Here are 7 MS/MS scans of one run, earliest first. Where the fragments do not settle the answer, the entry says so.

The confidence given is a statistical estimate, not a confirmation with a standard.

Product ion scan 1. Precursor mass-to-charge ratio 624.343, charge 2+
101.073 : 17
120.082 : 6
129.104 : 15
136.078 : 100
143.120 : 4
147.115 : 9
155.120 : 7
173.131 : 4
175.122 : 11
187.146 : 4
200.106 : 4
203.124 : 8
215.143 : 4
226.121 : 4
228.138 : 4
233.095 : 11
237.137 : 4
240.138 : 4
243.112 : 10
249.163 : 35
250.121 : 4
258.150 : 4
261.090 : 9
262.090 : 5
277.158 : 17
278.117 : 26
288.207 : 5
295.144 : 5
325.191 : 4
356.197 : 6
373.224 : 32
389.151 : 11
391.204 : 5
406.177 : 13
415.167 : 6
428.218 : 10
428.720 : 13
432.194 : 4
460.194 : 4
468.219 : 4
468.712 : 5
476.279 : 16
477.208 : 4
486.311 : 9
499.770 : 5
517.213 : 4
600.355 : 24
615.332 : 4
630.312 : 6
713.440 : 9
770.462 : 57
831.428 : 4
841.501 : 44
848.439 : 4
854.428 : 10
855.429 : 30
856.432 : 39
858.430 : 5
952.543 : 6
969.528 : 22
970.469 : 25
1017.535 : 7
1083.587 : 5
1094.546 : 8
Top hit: YNQAGINLPTR at M+1 - 99%
Modifications: none; Formula: C54H87N17O17; Explained intensity: 53%; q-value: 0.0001; From protein: dUTP diphosphatase (RAK27_03495, A0AAW9JQG0); Observed mass: 1246.671 Da (M+1 peak)
Annotation: immonium Y at 136.078, y7 at 770.462, y8 at 841.501, y3 at 373.224, b2 at 278.117, y5 at 600.355, immonium Q at 101.073, y9-H2O++ at 476.279, b3 at 406.177, y1 at 175.122, b3-NH3 at 389.151, int(NQ) at 243.112, y4 at 486.311, y6 at 713.440, b2-NH3 at 261.090, y9-NH3 at 952.543, y3-NH3 at 356.197, int(IN) at 228.138, int(NLP) at 325.191, prec-NH3++ at 615.332, int(QA) at 200.106, a2 at 250.121, b5-NH3 at 517.213

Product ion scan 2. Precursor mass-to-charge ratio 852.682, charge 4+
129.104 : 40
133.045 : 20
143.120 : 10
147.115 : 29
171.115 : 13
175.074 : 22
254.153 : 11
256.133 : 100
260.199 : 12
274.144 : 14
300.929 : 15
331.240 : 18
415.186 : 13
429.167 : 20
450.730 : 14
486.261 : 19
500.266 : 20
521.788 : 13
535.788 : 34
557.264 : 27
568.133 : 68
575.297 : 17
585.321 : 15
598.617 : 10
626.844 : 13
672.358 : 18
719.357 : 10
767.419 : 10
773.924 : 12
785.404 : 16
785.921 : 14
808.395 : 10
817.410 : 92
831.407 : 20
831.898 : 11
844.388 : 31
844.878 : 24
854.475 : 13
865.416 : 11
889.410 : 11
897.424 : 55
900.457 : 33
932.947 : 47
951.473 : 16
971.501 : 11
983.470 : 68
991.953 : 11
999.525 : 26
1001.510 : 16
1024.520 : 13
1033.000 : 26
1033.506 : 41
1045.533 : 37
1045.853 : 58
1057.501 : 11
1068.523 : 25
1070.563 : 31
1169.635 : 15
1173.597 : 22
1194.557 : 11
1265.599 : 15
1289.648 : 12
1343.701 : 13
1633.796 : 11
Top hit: NSAPSEDKPFVVAVTAC[+57.0215]PTGIAHTYM[+15.9949]AEDALK at M+1 - 85%
Modifications: carbamidomethylation on C17 and oxidation on M26; Formula: C148H232N38O50S2; Explained intensity: 52%; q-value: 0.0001; From protein: Fructose-specific PTS transporter subunit EIIC (RAK27_05935, A0AAW9K4L0); Observed mass: 3406.699 Da (M+1 peak)
Annotation: int(SAP) at 256.133, y15++ at 817.410, y18++ at 983.470, y16++ at 897.424, y17++ at 932.947, y19++ isotope at 1033.506, y1-H2O at 129.104, y29+++ at 1045.533, y1 at 147.115, int(PSEDK) at 557.264, y19++ at 1033.000, y20++ at 1068.523, immonium C(cam) at 133.045, int(PSED) at 429.167, y3 at 331.240, y15-CH4SO++ at 785.404, y18-CH4SO++ at 951.473, y11 at 1265.599, b8++ at 415.186, y2 at 260.199, y24++ at 1289.648, y9 at 1057.501, y10 at 1194.557, y15 at 1633.796, y15-H2O++ at 808.395, y16+++ at 598.617

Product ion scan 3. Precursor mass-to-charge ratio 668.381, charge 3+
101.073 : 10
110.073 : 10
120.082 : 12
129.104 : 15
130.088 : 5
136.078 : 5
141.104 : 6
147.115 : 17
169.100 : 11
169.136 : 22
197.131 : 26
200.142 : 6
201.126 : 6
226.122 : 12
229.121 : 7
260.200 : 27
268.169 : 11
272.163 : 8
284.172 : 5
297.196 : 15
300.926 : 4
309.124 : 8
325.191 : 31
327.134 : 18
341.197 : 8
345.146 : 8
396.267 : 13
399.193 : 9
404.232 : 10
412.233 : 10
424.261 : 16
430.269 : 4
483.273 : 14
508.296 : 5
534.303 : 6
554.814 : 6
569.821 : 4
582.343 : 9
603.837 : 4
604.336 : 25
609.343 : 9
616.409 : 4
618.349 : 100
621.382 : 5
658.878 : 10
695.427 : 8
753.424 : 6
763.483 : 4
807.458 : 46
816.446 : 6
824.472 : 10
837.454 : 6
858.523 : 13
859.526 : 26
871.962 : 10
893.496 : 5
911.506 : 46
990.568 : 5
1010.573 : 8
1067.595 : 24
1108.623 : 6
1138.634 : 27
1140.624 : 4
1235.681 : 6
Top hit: TGLVHISEVSDTFIKDIK at M+1 - 90%
Modifications: none; Formula: C90H148N22O29; Explained intensity: 18%; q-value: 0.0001; Observed mass: 2002.121 Da (M+1 peak)
Annotation: y2 at 260.200, y1 at 147.115, y7-NH3++ at 424.261, y1-H2O at 129.104, immonium F at 120.082, b16++ at 871.962, immonium H at 110.073, b3 at 272.163, y14++ at 816.446, b8 at 837.454, b5 at 508.296, y1-NH3 at 130.088, b6 at 621.382, y6 at 763.483, y5 at 616.409

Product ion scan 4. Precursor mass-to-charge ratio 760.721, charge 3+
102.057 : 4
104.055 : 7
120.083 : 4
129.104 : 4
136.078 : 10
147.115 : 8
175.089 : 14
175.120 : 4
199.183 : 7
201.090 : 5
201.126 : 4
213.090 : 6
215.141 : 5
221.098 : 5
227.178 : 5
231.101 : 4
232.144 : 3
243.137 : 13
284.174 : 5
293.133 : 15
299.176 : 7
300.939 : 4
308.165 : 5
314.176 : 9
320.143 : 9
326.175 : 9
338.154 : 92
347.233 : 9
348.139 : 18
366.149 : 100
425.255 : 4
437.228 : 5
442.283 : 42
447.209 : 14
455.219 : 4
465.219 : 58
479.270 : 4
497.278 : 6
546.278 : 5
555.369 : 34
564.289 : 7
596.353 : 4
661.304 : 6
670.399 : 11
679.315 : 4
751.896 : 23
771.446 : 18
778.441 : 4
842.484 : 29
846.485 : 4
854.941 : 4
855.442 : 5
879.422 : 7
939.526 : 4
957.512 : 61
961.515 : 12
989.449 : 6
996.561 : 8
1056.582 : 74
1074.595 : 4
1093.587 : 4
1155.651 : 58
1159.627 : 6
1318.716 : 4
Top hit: ETIEVSYGLEYGSDILQVHK - 85%
Modifications: none; Formula: C102H158N24O35; Explained intensity: 9%; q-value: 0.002; From protein: Adenine phosphoribosyltransferase (apt, A0AAW9JNY2); Observed mass: 2279.141 Da
Annotation: immonium Y at 136.078, b3-H2O at 326.175, y9 at 996.561, y1 at 147.115, b8 at 879.422, y10 at 1159.627, b2-H2O at 213.090, y2 at 284.174, y15++ isotope at 855.442, b4-H2O at 455.219, a1 at 102.057, y15++ at 854.941, b2 at 231.101, y1-H2O at 129.104

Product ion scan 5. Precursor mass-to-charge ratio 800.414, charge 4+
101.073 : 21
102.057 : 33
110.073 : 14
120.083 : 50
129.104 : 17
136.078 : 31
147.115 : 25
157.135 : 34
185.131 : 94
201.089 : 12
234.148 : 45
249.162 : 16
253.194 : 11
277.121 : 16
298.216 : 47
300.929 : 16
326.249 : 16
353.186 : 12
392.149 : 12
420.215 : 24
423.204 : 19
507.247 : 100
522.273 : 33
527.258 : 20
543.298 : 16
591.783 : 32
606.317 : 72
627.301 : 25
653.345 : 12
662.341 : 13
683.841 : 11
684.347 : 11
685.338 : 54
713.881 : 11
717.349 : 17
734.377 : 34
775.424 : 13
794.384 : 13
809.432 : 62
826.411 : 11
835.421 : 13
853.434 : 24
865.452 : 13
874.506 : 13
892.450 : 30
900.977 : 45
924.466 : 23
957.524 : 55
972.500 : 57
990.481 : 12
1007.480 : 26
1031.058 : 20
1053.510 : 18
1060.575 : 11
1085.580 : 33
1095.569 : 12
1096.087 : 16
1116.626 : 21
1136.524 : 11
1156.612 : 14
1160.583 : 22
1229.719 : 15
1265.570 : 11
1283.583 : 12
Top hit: VEGHVYPAAEEALILHAIFEDGTQVSGESK at M+2 - 99%
Modifications: none; Formula: C142H218N36O48; Explained intensity: 74%; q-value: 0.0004; From protein: Putative gluconeogenesis factor (RAK27_08760, A0AAW9K2P0); Observed mass: 3197.627 Da (M+2 peak)
Annotation: y5 at 507.247, int(AL) at 185.131, y6 at 606.317, b18++ at 957.524, b6 at 685.338, immonium F at 120.083, int(ALI) at 298.216, b17++ at 900.977, y2 at 234.148, int(AL-CO) at 157.135, y7 at 734.377, b5 at 522.273, immonium E at 102.057, b11++ at 591.783, immonium Y at 136.078, y9 at 892.450, y10 at 1007.480, b12++ at 627.301, y1 at 147.115, y4 at 420.215, b8 at 853.434, b9 at 924.466, immonium Q at 101.073, b10++ at 527.258, b19++ at 1031.058, b4 at 423.204, b10 at 1053.510, y7-NH3 at 717.349, y1-H2O at 129.104, int(FE) at 277.121, immonium H at 110.073, y8 at 835.421, y15-NH3++ at 794.384, b16++ at 865.452, int(FED) at 392.149, y12 at 1283.583, int(AE) at 201.089, b20++ at 1095.569, b13++ isotope at 684.347, y12-H2O at 1265.570, y11 at 1136.524, b13++ at 683.841

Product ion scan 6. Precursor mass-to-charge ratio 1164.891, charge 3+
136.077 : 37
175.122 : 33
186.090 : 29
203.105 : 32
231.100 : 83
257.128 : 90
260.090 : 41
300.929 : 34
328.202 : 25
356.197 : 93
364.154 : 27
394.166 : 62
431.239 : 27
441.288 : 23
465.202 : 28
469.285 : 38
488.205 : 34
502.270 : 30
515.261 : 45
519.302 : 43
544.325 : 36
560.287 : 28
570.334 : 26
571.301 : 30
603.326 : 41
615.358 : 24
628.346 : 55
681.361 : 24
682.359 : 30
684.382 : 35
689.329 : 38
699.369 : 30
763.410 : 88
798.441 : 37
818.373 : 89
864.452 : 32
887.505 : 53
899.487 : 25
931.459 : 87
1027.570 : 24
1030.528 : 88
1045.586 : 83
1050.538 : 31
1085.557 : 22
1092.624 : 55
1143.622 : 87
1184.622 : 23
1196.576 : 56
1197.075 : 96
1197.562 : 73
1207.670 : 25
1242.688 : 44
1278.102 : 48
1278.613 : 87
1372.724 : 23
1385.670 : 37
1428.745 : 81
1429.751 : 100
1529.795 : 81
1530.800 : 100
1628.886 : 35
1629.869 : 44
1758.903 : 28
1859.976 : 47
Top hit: TEYAEQTIYPSMN[+0.9840]HIWEAFEWTPYEQVK at M+1 - 50% / TEYAEQTIYPSMNHIWEAFEWTPYEQVK at M+2 - 25% / TEYAEQ[+0.9840]TIYPSMNHIWEAFEWTPYEQVK at M+1 - 15%
From protein: Uracil-DNA glycosylase (ung, A0AAW9JPT5); Observed mass: 3491.651 Da (M+1 peak)
Annotation (first sequence): y19++ at 1197.075, y6 at 763.410, y20++ at 1278.613, b2 at 231.100, b3 at 394.166, b10 at 1196.576, y22++ at 1385.670, immonium Y at 136.077, a2 at 203.105, y7 at 864.452, y8 at 1050.538, b4 at 465.202

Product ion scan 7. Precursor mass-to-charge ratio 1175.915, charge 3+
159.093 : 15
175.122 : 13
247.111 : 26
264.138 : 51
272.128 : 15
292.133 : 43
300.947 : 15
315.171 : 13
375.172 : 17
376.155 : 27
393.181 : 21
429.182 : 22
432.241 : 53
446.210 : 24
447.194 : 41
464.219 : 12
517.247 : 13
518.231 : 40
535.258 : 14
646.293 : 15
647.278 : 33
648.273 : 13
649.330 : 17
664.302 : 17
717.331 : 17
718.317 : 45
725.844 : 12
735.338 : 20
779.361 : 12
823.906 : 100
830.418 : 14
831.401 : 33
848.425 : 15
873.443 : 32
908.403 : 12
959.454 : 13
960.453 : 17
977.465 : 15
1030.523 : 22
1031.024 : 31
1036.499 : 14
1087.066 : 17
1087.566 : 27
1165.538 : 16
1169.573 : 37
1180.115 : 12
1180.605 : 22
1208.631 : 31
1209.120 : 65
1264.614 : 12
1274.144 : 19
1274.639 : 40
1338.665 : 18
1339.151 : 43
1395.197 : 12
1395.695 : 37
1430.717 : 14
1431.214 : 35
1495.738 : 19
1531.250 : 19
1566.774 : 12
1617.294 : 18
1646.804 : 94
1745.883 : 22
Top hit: QYTAAEALEMGWIN[+0.9840]TVVPVADVEKETMDWAR at M+1 - 90%
Modifications: deamidation on N14; Formula: C156H238N38O51S2; Explained intensity: 85%; From protein: 1,4-dihydroxy-2-naphthoyl-CoA synthase (menB, A0AAW9K414); Observed mass: 3524.723 Da (M+1 peak)
Annotation: y14++ at 823.906, y14 at 1646.804, y21++ at 1209.120, y3 at 432.241, a2 at 264.138, b7-NH3 at 718.317, y23++ at 1339.151, b2 at 292.133, b4-NH3 at 447.194, y22++ at 1274.639, b5-NH3 at 518.231, prec-H2O+++ at 1169.573, y24++ at 1395.695, y25++ at 1431.214, b6-NH3 at 647.278, b8-NH3 at 831.401, y15++ at 873.443, y18++ at 1031.024, y19++ at 1087.566, b3-NH3 at 376.155, b4-H2O at 446.210, y15 at 1745.883, y20++ at 1180.605, b3 at 393.181, b7 at 735.338, y27++ at 1531.250, y26++ at 1495.738, y29++ at 1617.294, b6 at 664.302, b7-H2O at 717.331, b3-H2O at 375.172, b9-H2O isotope at 960.453, b11 at 1165.538, b8 at 848.425, immonium W at 159.093, b9 at 977.465, int(AAE) at 272.128, b6-H2O at 646.293, b8-H2O at 830.418, b5 at 535.258, y8 at 1036.499, b5-H2O at 517.247, y1 at 175.122, b9-H2O at 959.454, y28++ at 1566.774, y12++ at 725.844, y6 at 779.361, y10 at 1264.614, b4 at 464.219, y7 at 908.403

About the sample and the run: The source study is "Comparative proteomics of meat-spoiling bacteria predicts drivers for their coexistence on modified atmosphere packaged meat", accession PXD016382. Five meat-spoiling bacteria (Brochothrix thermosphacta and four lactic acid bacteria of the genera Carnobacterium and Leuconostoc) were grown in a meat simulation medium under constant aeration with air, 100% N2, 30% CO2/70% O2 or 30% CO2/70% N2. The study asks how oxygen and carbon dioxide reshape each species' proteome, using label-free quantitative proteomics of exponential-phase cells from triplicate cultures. The sample: material: bacterial cells; medium: meat simulation medium; time: exponential growth phase. Digestion was done with trypsin. The instrument in this experiment was Q Exactive HF-X; ions were fragmented by HCD.